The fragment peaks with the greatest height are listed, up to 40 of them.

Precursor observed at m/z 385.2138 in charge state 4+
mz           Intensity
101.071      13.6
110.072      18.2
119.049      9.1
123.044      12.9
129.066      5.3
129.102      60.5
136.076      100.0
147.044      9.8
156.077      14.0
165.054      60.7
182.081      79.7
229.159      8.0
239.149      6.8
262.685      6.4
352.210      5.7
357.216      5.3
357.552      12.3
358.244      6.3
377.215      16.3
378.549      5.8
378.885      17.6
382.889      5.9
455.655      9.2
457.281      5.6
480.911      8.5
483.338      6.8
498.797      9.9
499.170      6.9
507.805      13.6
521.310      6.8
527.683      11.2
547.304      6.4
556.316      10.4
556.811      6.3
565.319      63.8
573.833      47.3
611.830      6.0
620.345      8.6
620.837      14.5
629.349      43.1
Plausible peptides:
* VRVKKNSTTDQVY	0.99
Chemical formula: C66H112N20O22 | Calculated monoisotopic mass: 1536.8260 Da | Matched intensity: 52% | Bonds covered: 6 of 12 | Measured neutral mass: 1536.826 Da | Cleavage: one end was not made by the enzyme | Order not fixed by the main ion series: V1-K4, K5-T8
Identified fragments: 182.081 is y1, 483.338 is b4, 457.281 is b8++, 507.805 is b9++, 565.319 is b10++, 377.215 is b10+++, 629.349 is b11++, 239.149 is b2-NH3, 498.797 is b9-H2O++, 556.316 is b10-H2O++, 556.811 is b10-NH3++, 620.345 is b11-H2O++, 620.837 is b11-NH3++, 101.071 is imm Q, 136.076 is imm Y

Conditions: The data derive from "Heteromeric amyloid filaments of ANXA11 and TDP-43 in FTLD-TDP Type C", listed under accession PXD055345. The sample was sourced from Homo sapiens. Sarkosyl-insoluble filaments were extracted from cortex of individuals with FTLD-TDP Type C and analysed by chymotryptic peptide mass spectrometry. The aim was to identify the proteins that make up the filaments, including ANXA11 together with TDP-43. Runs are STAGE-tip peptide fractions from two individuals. Conditions of this sample: material: prefrontal cortex, sarkosyl-insoluble filament extract; clinical group: FTLD-TDP type C; extract: sarkosyl-insoluble, chymotrypsin digest; fraction: 3. Proteins were digested with chymotrypsin. Instrument and fragmentation method: Q Exactive Plus, HCD.